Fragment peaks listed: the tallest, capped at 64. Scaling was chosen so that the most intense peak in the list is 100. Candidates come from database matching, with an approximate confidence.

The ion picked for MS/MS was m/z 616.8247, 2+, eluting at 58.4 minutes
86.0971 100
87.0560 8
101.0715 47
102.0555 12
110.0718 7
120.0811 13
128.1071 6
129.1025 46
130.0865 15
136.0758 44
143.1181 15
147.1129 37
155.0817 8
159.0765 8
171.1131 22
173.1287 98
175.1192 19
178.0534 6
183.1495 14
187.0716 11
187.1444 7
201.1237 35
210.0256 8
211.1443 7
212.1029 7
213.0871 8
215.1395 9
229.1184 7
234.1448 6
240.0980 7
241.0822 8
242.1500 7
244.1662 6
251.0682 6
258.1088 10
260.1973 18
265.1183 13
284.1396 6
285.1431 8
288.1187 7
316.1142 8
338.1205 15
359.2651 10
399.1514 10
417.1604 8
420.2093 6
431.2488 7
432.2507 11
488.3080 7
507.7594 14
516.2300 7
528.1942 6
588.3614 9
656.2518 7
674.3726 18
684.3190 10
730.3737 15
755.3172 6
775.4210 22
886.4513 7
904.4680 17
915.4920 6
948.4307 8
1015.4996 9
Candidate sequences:
#1 SLQETGEEVLK (prob. 99%)
Calculated mass: 1231.6296 Da
Precursor mass error: +4.3 ppm
Matched intensity: 60%
Bond coverage: 8 of 10
Observed mass: 1231.635 Da
Termini: one end was not made by the enzyme
Assigned peaks:
86.0971	imm L/I
101.0715	imm Q
102.0555	imm E
129.1025	y1-H2O
130.0865	y1-NH3
147.1129	y1
159.0765	internal-TG
173.1287	a2
187.0716	internal-GE
201.1237	b2
229.1184	internal-EV
240.0980	internal-QE-H2O
242.1500	internal-LQ
258.1088	internal-QE
260.1973	y2
288.1187	internal-ETG
316.1142	internal-GEE
359.2651	y3
417.1604	internal-ETGE
488.3080	y4
507.7594	y9-H2O^2+
674.3726	y6
775.4210	y7
886.4513	y8-H2O
904.4680	y8
1015.4996	y9-NH3

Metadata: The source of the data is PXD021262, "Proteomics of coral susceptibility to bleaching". Proteins were subjected to digestion with trypsin. Acquisition: HCD on Q Exactive.